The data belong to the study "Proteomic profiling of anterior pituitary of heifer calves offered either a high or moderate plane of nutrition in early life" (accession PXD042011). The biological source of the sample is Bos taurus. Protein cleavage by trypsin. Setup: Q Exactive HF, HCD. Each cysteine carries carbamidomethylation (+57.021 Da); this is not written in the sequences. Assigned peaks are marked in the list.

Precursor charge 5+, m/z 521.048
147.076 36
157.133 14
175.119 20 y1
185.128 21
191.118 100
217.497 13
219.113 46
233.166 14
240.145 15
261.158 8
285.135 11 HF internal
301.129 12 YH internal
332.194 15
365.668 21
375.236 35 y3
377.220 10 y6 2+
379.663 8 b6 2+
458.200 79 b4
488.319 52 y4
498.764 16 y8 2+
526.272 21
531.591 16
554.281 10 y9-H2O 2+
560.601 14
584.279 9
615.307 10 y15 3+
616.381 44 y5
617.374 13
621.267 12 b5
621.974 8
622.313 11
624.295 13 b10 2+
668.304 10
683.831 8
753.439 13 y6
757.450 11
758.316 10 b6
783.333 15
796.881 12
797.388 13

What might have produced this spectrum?
ADRDYHFKVDNDENEHQLSLR [very high]

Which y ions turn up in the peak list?
y1, y3, y4, y5, y6, y8 and y15.

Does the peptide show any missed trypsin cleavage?
Total missed: 2 (after R3 and K8).

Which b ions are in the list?
b4, b5, b6 and b10.